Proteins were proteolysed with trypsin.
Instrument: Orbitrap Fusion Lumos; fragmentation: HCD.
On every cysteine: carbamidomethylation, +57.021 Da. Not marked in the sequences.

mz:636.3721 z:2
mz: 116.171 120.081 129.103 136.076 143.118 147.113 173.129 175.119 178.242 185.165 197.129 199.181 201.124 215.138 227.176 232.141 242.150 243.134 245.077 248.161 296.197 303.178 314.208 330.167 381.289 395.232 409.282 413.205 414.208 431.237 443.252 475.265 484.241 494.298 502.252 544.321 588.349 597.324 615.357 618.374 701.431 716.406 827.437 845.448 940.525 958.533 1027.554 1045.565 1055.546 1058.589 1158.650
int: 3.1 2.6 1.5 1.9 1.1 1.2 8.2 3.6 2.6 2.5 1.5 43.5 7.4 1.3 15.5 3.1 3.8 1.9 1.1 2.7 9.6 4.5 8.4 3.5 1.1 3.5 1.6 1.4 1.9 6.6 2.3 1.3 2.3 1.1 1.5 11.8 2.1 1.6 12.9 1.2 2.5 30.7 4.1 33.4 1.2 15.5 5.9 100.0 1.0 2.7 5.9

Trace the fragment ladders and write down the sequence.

The precursor m/z of 636.3721 at charge 2+ translates to a neutral mass of 1270.730 Da.

y series | from C-terminus | start H2O + H+ (19.018):
y1 175.119: +156.101 = R
y2 232.141: +57.022 = G
y3 303.178: +71.037 = A
y4 431.237: +128.059 = Q
y5 544.321: +113.084 = L/I
y6 615.357: +71.036 = A
y7 716.406: +101.049 = T
y8 845.448: +129.042 = E
y9 958.533: +113.085 = L/I
y10 1045.565: +87.032 = S
y11 1158.650: +113.085 = L/I
Last y ion to MH+: 113.09 = L/I

b series, N-terminal end first, starting from the mass of a proton (1.007):
b2 227.176: +226.169 = a gap consistent with L/I + L/I
b3 314.208: +87.032 = S

The spectrum is assigned to IISLETALQAGR, calculated mass 1270.725 Da. Telling L from I takes more than these masses.

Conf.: high, 99%
Fragment assignments: 175.12 (y1+ +R); 232.14 (y2+ +G); 303.18 (y3+ +A); 431.24 (y4+ +Q); 544.32 (y5+ +L); 615.36 (y6+ +A); 716.41 (y7+ +T); 845.45 (y8+ +E); 958.53 (y9+ +L); 1045.57 (y10+ +S); 1158.65 (y11+ +I); 227.18 (b2+ +II); 314.21 (b3+ +S); 414.21 (y4-NH3+); 827.44 (y8-H2O+); 940.53 (y9-H2O+); 1027.55 (y10-H2O+); 296.20 (b3-H2O+); 409.28 (b4-H2O+); 199.18 (a2+); 173.13 (int(IS-CO)); 201.12 (int(IS)); 215.14 (int(LE-CO)); 242.15 (int(LQ)); 243.13 (int(LE)); 330.17 (int(SLE)); 443.25 (int(ISLE))